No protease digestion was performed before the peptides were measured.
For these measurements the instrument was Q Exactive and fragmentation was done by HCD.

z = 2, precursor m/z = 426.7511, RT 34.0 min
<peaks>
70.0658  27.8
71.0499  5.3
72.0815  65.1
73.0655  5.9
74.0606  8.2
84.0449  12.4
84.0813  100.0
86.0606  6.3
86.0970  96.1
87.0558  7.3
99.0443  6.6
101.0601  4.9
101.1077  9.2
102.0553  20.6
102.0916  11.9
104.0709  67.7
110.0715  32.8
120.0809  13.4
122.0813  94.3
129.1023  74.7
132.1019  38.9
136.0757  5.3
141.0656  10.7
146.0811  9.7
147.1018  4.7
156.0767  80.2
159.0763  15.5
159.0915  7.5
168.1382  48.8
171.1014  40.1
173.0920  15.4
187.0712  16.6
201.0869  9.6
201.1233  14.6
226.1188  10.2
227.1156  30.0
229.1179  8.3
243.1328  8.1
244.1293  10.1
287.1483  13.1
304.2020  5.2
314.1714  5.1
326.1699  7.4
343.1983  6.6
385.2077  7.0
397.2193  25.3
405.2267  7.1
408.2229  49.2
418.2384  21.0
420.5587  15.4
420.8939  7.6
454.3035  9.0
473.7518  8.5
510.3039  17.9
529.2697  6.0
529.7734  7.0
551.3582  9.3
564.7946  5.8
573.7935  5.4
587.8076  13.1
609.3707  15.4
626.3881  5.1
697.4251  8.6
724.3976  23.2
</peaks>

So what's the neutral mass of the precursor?
851.488 Da [(m/z − 1.00728) × 2].

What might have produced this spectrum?
KDVIGIAH
Posterior probability: 99%
Next best: none

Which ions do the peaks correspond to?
[(72.08, "imm(V)"), (84.08, "imm(K-NH3)"), (86.10, "imm(L/I)"), (101.11, "a(1)"), (110.07, "imm(H)"), (156.08, "y(1)"), (226.12, "b(2)-H2O"), (227.12, "y(2)"), (244.13, "b(2)"), (326.17, "b(3)-NH3"), (343.20, "b(3)"), (385.21, "int DVIG"), (397.22, "y(4)"), (418.24, "precursor-NH3++"), (510.30, "y(5)"), (609.37, "y(6)"), (626.39, "b(6)"), (697.43, "b(7)"), (724.40, "y(7)")]